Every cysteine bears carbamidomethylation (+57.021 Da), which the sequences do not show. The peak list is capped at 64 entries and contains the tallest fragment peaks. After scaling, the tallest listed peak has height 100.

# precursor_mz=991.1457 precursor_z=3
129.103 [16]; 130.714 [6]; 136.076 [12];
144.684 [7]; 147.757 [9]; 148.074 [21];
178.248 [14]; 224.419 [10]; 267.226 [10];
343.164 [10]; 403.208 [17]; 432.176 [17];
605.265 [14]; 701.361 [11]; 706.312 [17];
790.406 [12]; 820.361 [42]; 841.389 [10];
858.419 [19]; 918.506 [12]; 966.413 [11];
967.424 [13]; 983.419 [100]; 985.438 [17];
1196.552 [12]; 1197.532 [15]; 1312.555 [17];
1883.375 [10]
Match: STNEVDLVKPLTSYIDNVYNTSDNNR (90%)
Mods: none
Calculated mass: 2970.4207 Da
Error: -1.8 ppm
Explained intensity: 56%
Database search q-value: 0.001
Species: Caenorhabditis elegans
Ions assigned: 136.076 is Imm-Y, 343.164 is NEV internal, 403.208 is y3, 432.176 is b4, 605.265 is y5, 706.312 is y6, 820.361 is y7, 841.389 is b8-NH3, 858.419 is b8, 983.419 is y8, 1196.552 is y10

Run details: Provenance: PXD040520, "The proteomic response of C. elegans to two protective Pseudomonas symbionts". Derived from Caenorhabditis elegans. Experimental condition: material: whole body; genotype: wild type; treatment: Escherichia coli OP50 (control); time: 12 h post L4 (young adult); medium: peptone-free medium plates. The peptides come from proteins digested with trypsin. MS instrument: Orbitrap Fusion Lumos | fragmentation: HCD.